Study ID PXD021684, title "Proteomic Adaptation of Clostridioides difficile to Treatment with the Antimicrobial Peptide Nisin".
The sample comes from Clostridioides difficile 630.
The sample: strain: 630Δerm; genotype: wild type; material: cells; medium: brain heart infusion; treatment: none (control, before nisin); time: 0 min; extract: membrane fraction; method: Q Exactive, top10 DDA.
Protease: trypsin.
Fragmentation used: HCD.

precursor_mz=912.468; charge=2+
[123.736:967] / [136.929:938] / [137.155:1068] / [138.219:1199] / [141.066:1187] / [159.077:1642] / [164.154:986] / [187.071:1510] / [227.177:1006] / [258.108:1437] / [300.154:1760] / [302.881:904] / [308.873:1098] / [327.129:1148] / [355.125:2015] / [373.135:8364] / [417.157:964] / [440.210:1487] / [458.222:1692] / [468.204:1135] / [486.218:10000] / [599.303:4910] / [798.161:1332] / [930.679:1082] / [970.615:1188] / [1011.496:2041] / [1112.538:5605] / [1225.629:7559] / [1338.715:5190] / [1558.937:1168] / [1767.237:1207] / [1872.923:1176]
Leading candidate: N(+0.98)AADIILTDDSFSTIVK [90%]
PTMs: deamidation on N1
Elemental formula: C80H130N18O30
Matched intensity: 73%
Bond coverage: 7 of 16
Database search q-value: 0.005
Protein: P-type Ca(2+) transporter (CD630_16370, Q186J2)
Location: 685-701
Protein's organism: Clostridioides difficile
Precursor neutral mass: 1822.921 Da
Marked peaks: 159.077 is a2+, 187.071 is b2+, 258.108 is b3+, 300.154 is internal-ADI, 355.125 is b4-H2O+, 373.135 is b4+, 458.222 is a5+, 468.204 is b5-H2O+, 486.218 is b5+, 599.303 is b6+, 1011.496 is y9+, 1112.538 is y10+, 1225.629 is y11+, 1338.715 is y12+